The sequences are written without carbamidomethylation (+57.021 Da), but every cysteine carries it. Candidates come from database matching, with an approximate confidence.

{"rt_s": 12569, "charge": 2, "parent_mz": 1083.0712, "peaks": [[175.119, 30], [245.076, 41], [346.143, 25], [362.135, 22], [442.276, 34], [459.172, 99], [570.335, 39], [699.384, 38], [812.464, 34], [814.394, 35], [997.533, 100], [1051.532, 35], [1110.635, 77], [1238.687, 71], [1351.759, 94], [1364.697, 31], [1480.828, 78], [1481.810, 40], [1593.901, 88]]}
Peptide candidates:
#1 DEVDILELQLNALEAGPAVR [99%]
Chemical formula: C94H157N25O33 | Monoisotopic mass: 2164.1376 Da | Precursor error: -4.5 ppm | Bonds covered: 13 of 19 | Protein: Superoxide dismutase (THAPSDRAFT_32874, B8BXP6) | Residues: 73-92 | Neutral mass: 2164.128 Da
Peaks accounted for: 175.119: y1, 442.276: y4, 570.335: y6, 699.384: y7, 812.464: y8, 997.533: y10, 1110.635: y11, 1238.687: y12, 1351.759: y13, 1480.828: y14, 1593.901: y15, 245.076: b2, 459.172: b4, 814.394: b7

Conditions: Sample conditions: organism: Thalassiosira pseudonana; strain: CCMP1335; material: whole cells; treatment: zinc added (no cobalt); time: log phase; medium: EDTA-buffered trace metal seawater medium. The proteins had been digested by trypsin. Run on Q Exactive.